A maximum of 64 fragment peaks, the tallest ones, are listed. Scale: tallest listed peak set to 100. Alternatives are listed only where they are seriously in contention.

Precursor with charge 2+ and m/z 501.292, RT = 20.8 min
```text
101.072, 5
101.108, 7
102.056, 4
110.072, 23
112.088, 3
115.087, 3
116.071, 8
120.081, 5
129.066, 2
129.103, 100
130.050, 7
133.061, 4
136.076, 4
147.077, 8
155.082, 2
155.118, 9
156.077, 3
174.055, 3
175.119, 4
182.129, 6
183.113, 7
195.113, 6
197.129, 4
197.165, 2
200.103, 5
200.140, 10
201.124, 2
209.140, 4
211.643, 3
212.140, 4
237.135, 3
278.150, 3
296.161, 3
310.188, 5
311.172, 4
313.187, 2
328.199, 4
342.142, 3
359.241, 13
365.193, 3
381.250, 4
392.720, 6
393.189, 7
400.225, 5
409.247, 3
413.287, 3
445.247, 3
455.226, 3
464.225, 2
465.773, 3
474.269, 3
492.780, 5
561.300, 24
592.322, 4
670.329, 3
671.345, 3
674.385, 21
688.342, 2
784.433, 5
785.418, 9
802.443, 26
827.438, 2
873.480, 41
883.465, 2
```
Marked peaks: y(8) at 873.480 | y(7) at 802.443 | y(5) at 561.300 | y(6) at 674.385 | y(3) at 359.241 | b(2) at 200.140 | y(7)-NH3 at 785.418 | a(1) at 101.108 | b(2)-NH3 at 183.113 | b(2)-H2O at 182.129 | y(7)-H2O^2+ at 392.720 | int. AQ at 200.103 | immonium Q at 101.072 | b(3)-H2O at 310.188 | y(7)-H2O at 784.433 | precursor-NH3^2+ at 492.780 | b(7)^2+ at 400.225 | b(3)-NH3 at 311.172 | b(4)-H2O^2+ at 212.140 | b(3) at 328.199 | immonium R-NH3 at 112.088 | y(4) at 474.269 | int. AQI at 313.187 | int. IS at 201.124
Hits: {"KAQISDRLA": 0.99}
Mods: none | Calculated monoisotopic mass: 1000.5665 Da | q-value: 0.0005 | Measured neutral mass: 1000.569 Da | Peptide ends: one end was not made by the enzyme

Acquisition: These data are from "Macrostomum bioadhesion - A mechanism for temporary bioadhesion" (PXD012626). Sample species: Macrostomum lignano. Sample details: strain: DV1; material: tail tissue; extract: deglycosylated. The peptides result from digestion with Lys-N. Fragment spectra were generated by HCD and measured on Q Exactive.